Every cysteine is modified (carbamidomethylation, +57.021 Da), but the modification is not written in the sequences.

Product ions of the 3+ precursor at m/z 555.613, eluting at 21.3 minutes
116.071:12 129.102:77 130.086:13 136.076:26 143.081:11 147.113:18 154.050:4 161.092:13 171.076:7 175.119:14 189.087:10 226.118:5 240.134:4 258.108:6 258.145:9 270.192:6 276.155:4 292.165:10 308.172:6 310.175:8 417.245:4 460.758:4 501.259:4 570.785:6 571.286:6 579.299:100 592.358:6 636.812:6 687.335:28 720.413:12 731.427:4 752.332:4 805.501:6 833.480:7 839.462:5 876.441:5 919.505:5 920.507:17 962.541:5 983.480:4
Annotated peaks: 175.119 [y1+ +R], 417.245 [y3+ +LE], 579.299 [y9++], 636.812 [y10++ +D], 687.335 [y11++ +T], 501.259 [y12+++ +K], 292.165 [b2+ +YK], 570.785 [y9-NH3++], 136.076 [immonium Y], 571.286 [y9-NH3++ iso1]
Proposed peptide: YKTDPQTERELER, probability 90%
Modifications: none | Monoisotopic mass: 1663.8166 Da | Share of listed intensity explained: 41% | Bond coverage: 6 of 12 | Observed mass: 1663.817 Da

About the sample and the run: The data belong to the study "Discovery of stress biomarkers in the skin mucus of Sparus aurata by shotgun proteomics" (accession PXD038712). Sample source (organism): Sparus aurata. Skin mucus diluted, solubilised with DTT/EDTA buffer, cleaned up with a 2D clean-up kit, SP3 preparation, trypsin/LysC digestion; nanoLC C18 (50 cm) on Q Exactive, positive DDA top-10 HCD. Sample conditions: material: skin mucus; treatment: hypoxia. Proteins were cut into peptides with trypsin. MS used: Q Exactive.